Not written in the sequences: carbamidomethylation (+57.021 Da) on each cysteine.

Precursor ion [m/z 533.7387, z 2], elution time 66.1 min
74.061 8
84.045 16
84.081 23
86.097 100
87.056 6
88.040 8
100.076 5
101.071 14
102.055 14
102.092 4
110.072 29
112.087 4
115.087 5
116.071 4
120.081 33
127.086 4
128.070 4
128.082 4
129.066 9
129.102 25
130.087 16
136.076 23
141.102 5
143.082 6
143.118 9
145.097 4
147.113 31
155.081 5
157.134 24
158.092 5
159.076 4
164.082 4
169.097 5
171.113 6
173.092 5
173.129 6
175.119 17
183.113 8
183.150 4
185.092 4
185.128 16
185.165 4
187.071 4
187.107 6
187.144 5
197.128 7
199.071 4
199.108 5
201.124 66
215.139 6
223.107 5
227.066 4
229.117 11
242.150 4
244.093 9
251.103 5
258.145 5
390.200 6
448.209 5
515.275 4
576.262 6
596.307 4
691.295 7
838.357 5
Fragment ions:
84.045: imm E-H2O
84.081: imm K-NH3
86.097: imm L/I
87.056: imm N
88.040: a1
102.055: imm E
120.081: imm F
129.102: y1-H2O
130.087: y1-NH3
147.113: y1
159.076: internal DA-CO
187.071: internal DA
201.124: a2
229.117: b2
244.093: internal NE
258.145: y2-H2O
390.200: y3
576.262: y5
691.295: y6
838.357: y7
Best candidate: DLFDADNEK 98%
Modified residues: none; Elemental formula: C45H67N11O19; Monoisotopic mass: 1065.4615 Da; Precursor mass error: +1.3 ppm; Backbone bonds with an ion: 5 of 8; Source protein: DnaJ homolog subfamily C member 2 (dnj-11, Q94216); Measured neutral mass: 1065.463 Da; Residues whose order the peaks leave open: D1-L2, A5-D6, N7-E8

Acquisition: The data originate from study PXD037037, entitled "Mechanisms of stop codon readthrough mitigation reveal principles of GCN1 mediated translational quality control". Organisms in this study: Caenorhabditis elegans and Homo sapiens. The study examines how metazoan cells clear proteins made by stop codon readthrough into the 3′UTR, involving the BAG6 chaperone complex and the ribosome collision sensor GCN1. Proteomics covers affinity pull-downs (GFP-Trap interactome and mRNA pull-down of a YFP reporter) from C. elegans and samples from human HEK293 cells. Peptides were generated by digestion with trypsin. Instrument used: Q Exactive HF. Fragmentation used: HCD.